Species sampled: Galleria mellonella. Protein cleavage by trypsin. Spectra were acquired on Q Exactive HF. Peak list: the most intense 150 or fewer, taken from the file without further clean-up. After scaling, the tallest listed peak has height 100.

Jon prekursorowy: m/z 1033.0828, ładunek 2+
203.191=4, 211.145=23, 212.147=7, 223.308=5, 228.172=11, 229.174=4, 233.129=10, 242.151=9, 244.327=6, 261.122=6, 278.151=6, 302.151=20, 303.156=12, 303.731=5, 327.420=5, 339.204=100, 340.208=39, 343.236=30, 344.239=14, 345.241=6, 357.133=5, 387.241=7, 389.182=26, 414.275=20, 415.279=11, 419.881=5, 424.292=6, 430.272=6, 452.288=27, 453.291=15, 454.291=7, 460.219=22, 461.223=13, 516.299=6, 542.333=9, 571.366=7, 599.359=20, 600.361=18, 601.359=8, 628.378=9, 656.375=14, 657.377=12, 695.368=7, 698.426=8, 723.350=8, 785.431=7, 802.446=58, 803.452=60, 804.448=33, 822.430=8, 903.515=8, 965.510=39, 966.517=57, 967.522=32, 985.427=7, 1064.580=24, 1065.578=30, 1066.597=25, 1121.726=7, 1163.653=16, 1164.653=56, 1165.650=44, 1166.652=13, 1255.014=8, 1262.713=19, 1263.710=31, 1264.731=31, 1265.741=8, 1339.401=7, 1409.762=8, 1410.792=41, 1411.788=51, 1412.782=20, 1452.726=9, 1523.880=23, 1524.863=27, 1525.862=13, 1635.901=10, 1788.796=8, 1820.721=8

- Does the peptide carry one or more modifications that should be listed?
  No, none.

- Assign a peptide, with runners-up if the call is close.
  GFPLQLFVVVYPYQAPVK
Match confidence: 99%
Next best: nothing close

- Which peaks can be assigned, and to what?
  228.172 y2-H2O | 302.151 b3 | 339.204 internal PLQ | 340.208 internal PLQ iso1 | 343.236 y3 | 344.239 y3 iso1 | 345.241 y3 iso2 | 389.182 internal PYQ | 414.275 y4 | 415.279 y4 iso1 | 452.288 internal PLQL | 453.291 internal PLQL iso1 | 454.291 internal PLQL iso2 | 460.219 internal PYQA | 461.223 internal PYQA iso1 | 542.333 y5 | 599.359 internal PLQLF | 656.375 b6 | 657.377 b6 iso1 | 698.426 internal PLQLFV | 785.431 b7-H2O | 802.446 y7 | 803.452 b7 | 965.510 y8 | 1064.580 y9 | 1065.578 y9 iso1 | 1163.653 y10 | 1262.713 y11 | 1263.710 b11 | 1409.762 y12

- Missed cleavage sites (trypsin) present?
  The peptide contains none.